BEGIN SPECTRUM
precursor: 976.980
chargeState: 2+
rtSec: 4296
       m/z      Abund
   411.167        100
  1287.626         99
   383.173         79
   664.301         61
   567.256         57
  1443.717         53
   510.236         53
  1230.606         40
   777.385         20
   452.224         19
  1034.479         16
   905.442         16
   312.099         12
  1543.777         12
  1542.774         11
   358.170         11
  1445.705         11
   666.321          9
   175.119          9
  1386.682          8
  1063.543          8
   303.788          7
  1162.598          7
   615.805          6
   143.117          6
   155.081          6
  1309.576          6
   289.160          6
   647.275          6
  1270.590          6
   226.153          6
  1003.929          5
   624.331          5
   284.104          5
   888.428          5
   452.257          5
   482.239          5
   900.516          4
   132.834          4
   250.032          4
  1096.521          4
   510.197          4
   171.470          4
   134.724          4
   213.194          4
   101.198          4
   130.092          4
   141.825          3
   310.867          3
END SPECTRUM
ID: C[+39.9949]PAVVGVGPVEQLPDYNR
Certainty: more likely than not, 70%
Not ruled out: anything else, less likely, 30%
Peak annotations: b4 at 411.167, y11 at 1287.626, a4 at 383.173, y5 at 664.301, b6 at 567.256, y13 at 1443.717, b5 at 510.236, y10 at 1230.606, y6 at 777.385, y3 at 452.224, y8 at 1034.479, y7 at 905.442, b3 at 312.099, y14 isotope at 1543.777, y14 at 1542.774, b7 at 666.321, y1 at 175.119, y10^2+ at 615.805, internal GP at 155.081, y2 at 289.160, y5-17 at 647.275, y11-17 at 1270.590, a3 at 284.104, a5 at 482.239

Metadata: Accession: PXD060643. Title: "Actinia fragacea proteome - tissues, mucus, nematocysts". The sample material stems from Actinia fragacea. Sample details: extract: SDT buffer protein extract, trypsin digest. The enzyme used for digestion was trypsin. The mass spectrometer used was Q Exactive HF, with HCD as the fragmentation method.